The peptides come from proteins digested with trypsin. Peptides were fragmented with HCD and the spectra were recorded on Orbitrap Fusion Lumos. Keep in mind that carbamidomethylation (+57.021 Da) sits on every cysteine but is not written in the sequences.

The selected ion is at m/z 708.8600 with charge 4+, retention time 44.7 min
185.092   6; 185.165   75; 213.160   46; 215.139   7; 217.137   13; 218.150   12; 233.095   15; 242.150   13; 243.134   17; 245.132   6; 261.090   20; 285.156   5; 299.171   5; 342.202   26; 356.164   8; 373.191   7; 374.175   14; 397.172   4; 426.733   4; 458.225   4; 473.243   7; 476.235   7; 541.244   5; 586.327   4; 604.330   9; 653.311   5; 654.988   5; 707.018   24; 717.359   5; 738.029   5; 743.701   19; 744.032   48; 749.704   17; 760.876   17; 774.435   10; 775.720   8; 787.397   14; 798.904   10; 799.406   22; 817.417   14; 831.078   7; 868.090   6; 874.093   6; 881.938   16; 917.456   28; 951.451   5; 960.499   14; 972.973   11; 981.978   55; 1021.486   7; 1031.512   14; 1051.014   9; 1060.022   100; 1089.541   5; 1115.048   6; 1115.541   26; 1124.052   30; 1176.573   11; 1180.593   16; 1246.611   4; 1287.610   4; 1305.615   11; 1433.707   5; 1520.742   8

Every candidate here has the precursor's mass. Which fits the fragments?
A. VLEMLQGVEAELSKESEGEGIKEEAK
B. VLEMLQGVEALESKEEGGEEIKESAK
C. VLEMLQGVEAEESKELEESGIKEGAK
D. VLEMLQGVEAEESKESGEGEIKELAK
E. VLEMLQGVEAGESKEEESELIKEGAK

Candidate A.

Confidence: 99%
Peak labels:
m/z 185.165: a2+
m/z 213.160: b2+
m/z 215.139: int LE-CO
m/z 217.137: int ML-CO
m/z 218.150: y2+
m/z 233.095: int EM-CO
m/z 242.150: int LQ
m/z 243.134: int LE
m/z 245.132: int ML
m/z 261.090: int EM
m/z 285.156: int QGV
m/z 299.171: int LQG
m/z 342.202: b3+
m/z 356.164: int LEM-H2O
m/z 373.191: int MLQ
m/z 374.175: int LEM
m/z 458.225: y4-H2O+
m/z 473.243: b4+
m/z 476.235: y4+
m/z 586.327: b5+
m/z 604.330: y5+
m/z 653.311: y12++
m/z 654.988: y18+++
m/z 707.018: y20+++
m/z 717.359: y13++
m/z 749.704: y21+++
m/z 760.876: y14++
m/z 774.435: y7+
m/z 787.397: y22+++
m/z 817.417: y15++
m/z 831.078: y23+++
m/z 874.093: y24+++
m/z 881.938: y16++
m/z 917.456: y17++
m/z 960.499: y9+
m/z 972.973: y18-H2O++
m/z 981.978: y18++
m/z 1021.486: b19-NH3++
m/z 1031.512: y19++
m/z 1051.014: y20-H2O++
m/z 1060.022: y20++
m/z 1089.541: y10+
m/z 1115.048: b21++
m/z 1115.541: y21-NH3++
m/z 1124.052: y21++
m/z 1176.573: y11+
m/z 1180.593: y22++
m/z 1287.610: y12-H2O+
m/z 1305.615: y12+
m/z 1433.707: y13+
m/z 1520.742: y14+